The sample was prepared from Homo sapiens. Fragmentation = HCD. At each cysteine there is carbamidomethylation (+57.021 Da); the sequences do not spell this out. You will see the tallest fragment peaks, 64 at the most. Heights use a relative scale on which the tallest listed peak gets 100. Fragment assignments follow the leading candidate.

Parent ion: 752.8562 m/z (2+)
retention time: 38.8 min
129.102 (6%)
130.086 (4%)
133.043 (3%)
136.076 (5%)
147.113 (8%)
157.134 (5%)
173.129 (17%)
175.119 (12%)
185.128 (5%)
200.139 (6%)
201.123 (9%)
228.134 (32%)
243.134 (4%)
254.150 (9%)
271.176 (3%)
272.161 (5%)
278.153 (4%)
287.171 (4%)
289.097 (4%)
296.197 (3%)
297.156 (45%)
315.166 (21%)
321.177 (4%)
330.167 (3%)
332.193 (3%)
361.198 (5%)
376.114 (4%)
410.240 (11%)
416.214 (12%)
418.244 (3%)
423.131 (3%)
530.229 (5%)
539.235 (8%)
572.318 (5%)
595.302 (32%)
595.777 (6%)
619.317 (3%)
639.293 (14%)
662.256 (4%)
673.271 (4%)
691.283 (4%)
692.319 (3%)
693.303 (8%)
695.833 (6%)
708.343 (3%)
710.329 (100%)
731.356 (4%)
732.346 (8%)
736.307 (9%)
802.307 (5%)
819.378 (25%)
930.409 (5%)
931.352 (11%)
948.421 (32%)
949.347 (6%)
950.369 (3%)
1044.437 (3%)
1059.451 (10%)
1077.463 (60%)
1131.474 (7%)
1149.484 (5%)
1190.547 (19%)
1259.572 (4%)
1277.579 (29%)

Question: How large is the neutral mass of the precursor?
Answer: 1503.698 Da = 2 × (m/z − 1.00728).

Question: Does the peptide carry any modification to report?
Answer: Yes - carbamylation on the N-terminus.

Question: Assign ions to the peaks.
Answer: {"147.113": "y1", "416.214": "y4", "572.318": "y5", "732.346": "y6", "819.378": "y7", "948.421": "y8", "1077.463": "y9", "539.235": "y9^2+", "1190.547": "y10", "595.777": "y10^2+", "1277.579": "y11", "639.293": "y11^2+", "695.833": "y12^2+", "228.134": "b2", "315.166": "b3", "129.102": "y1-H2O", "130.086": "y1-NH3", "930.409": "y8-H2O", "1059.451": "y9-H2O", "530.229": "y9-H2O^2+", "1259.572": "y11-H2O", "297.156": "b3-H2O", "410.240": "b4-H2O", "200.139": "a2", "287.171": "a3", "173.129": "internal LS-CO", "201.123": "internal LS", "243.134": "internal IE", "330.167": "internal SIE", "133.043": "immonium C(cam)"}

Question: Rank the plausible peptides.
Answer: (carb)-ALSIEESCRPGDK - near certain